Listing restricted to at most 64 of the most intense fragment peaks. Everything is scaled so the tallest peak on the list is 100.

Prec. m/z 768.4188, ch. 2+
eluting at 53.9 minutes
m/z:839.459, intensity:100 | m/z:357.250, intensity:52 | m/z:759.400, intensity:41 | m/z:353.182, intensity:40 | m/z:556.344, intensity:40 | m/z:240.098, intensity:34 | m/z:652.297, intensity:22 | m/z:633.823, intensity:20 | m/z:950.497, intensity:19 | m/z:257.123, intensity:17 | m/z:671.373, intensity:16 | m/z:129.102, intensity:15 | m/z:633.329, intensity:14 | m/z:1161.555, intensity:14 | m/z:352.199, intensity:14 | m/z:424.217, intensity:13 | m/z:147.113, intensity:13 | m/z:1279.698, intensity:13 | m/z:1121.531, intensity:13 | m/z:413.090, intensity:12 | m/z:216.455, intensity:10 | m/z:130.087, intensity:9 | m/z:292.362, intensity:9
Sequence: QQLAQQPAN(+0.98)GAAPLK (strong)
Modifications: deamidation on N9
Calculated monoisotopic mass: 1534.8104 Da
Precursor mass error: +8.3 ppm
Matched intensity: 82%
Bond coverage: 6 of 14
Protein: 28S rRNA (cytosine-C(5))-methyltransferase (Nop2, Q922K7)
Species: Mus musculus
Observed mass: 1534.823 Da
Stretches of unproven order: L3-Q6, P7-A8, G10-A12, P13-L14
Fragment annotation:
ion	m/z
y1	147.11
y3	357.25
y6	556.34
y7	671.37
y9	839.46
y13	1279.70
b2	257.12
y1-H2O	129.10
y1-NH3	130.09
y10-NH3	950.50
b2-NH3	240.10
b3-H2O	352.20
b3-NH3	353.18
b4-NH3	424.22
b12-H2O	1161.56
precursor-H2O^2	759.40

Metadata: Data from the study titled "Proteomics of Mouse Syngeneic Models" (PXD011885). Sample origin: Mus musculus. Protease: trypsin. Data were collected with HCD fragmentation on Q Exactive.